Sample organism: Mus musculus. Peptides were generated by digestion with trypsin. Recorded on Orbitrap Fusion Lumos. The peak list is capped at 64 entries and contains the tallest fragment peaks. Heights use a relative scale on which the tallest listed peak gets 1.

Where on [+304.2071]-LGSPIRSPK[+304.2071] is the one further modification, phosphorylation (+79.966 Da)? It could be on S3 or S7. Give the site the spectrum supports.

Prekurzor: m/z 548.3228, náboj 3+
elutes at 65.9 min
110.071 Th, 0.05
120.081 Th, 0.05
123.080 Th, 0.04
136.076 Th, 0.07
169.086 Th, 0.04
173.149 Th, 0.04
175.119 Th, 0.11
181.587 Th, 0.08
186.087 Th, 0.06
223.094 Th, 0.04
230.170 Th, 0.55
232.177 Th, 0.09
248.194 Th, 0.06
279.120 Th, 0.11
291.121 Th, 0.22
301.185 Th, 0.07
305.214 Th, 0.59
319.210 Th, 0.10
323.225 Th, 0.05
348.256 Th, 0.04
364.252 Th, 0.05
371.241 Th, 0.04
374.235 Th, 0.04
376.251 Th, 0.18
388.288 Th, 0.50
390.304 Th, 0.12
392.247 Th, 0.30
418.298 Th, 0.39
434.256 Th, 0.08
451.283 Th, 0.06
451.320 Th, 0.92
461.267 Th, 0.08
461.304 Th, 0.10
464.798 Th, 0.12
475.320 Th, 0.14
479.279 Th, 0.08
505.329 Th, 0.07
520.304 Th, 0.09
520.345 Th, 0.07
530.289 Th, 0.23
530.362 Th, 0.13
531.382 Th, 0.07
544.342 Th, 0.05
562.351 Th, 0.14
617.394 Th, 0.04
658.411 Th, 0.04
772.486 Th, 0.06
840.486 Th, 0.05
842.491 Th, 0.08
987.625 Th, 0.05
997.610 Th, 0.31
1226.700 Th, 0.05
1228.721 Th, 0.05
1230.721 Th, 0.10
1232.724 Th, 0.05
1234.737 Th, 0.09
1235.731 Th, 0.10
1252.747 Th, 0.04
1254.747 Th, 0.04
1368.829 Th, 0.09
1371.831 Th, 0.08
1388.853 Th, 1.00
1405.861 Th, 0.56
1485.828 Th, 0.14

Ion(s) b6++ at 464.798, b3 at 562.351 and b5 at 772.486: match for S7, no match for S3. S7 is the modified position, so the peptide reads [+304.2071]-LGSPIRS[+79.9663]PK[+304.2071].

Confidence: very strong, 99%
Ions assigned:
  305.21 intact tag
  390.30 a1
  418.30 b1
  451.32 y1
  464.80 b6++
  475.32 b2
  530.36 y2-H2O
  544.34 b3-H2O
  562.35 b3
  617.39 y3-H3PO4
  772.49 b5
  997.61 b7-H3PO4